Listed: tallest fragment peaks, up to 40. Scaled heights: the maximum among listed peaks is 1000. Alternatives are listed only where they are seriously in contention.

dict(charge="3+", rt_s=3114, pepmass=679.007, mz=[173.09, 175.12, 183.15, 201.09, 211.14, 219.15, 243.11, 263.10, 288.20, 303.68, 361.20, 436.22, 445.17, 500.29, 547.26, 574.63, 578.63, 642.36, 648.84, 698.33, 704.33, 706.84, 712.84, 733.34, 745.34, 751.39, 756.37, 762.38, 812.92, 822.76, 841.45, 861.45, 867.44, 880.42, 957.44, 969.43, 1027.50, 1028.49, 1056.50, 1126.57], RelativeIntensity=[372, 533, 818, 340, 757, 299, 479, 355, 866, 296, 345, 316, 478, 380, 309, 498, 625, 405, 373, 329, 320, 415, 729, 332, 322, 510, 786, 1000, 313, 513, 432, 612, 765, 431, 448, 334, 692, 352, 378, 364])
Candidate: EAFDLYGIVFEGH(+57.02)PDLR (likely, 70%)
Neutral mass: 2033.999 Da
Annotated peaks:
- 288.20: y2
- 1027.50: y8
- 175.12: y1
- 751.39: y6
- 445.17: b4-H2O
- 880.42: y7
- 648.84: y11 2+
- 173.09: a2
- 1126.57: y9
- 201.09: b2

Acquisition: The specimen is from Burkholderia sp. H5.7(2011). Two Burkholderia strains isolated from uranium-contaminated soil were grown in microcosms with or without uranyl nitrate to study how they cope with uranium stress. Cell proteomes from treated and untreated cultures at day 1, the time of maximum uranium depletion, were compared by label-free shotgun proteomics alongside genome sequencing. The sample: strain: SRS-46; genome: SAMN08567954; material: cells; treatment: uranyl nitrate; dose: 1000 µM uranium; time: 1 day; medium: 4 M medium with 0.04% yeast extract. Proteins were proteolysed with trypsin. Acquired on Q Exactive.